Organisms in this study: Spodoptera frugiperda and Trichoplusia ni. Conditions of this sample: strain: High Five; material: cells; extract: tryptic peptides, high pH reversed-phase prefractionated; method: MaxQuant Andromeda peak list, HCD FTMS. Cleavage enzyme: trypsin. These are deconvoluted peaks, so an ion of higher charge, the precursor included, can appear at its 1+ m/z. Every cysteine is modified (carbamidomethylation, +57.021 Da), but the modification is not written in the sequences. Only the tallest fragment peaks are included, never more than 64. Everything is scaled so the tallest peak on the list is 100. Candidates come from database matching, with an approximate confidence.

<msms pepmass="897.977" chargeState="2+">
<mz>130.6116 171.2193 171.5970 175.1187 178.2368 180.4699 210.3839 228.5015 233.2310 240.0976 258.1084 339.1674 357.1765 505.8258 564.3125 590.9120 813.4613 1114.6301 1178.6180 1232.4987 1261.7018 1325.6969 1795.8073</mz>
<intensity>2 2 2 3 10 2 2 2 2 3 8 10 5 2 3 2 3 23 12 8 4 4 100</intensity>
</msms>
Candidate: EQVIFPLIFTGM[Oxidation]LDR (prob. 90%)
Monoisotopic mass: 1793.9386 Da | Intensity explained: 32% | Cleavages seen: 5 of 14 | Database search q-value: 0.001 | Species: Trichoplusia ni | Order not shown by the fragments: E1-Q2, P6-D14
Fragment annotation:
1114.6301 → y10-CH4SO
1178.6180 → y10
339.1674 → b3-H2O
258.1084 → b2
357.1765 → b3
1325.6969 → y11
175.1187 → y1
240.0976 → b2-H2O